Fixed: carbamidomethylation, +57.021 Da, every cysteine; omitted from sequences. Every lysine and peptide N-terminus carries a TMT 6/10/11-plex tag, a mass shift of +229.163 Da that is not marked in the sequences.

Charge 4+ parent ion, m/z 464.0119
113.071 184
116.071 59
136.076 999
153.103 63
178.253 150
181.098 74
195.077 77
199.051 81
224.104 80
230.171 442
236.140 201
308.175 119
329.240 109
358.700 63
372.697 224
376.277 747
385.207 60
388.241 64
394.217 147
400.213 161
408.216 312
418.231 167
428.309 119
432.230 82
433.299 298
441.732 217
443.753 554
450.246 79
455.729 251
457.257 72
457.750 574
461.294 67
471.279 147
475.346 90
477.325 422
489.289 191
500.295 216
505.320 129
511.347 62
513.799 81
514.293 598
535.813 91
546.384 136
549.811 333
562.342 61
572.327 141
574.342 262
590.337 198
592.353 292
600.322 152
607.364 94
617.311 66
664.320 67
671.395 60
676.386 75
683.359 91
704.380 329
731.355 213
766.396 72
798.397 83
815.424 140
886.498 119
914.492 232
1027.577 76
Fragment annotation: 376.28 y1 +K, 477.33 y2 +T, 592.35 y3 +D, 308.18 b3^2 +NRD, 372.70 b4^2 +E, 815.42 b5 +A, 408.22 b5^2, 914.49 b6 +V, 457.75 b6^2, 1027.58 b7 +L, 514.29 b7^2, 549.81 b8^2 +A, 574.34 y3-H2O, 798.40 b5-NH3, 886.50 a6, 136.08 imm(Y), 230.17 intact tag
Best hit: NRDEAVLAYDTK
Conf.: confident, 99%
Other candidates: -
Calculated monoisotopic mass: 1852.0096 Da | Matched intensity: 49% | From protein: DNA-directed RNA polymerase subunit beta' (rpoC, Q250N9) | Location: 524-535 | Taxon: Desulfitobacterium hafniense | Measured neutral mass: 1852.018 Da | Order not shown by the fragments: N1-D3

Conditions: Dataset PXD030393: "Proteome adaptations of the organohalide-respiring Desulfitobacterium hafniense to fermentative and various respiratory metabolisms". Origin (species): Desulfitobacterium hafniense DCB-2. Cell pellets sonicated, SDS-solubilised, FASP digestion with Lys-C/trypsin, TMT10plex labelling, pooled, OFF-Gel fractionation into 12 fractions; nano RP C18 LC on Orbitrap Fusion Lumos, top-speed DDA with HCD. Conditions of this sample: strain: DCB-2; material: cells; extract: OFF-Gel peptide fraction; fraction: 02. Protease for the digest: trypsin. Data were collected with HCD fragmentation on Orbitrap Fusion Lumos.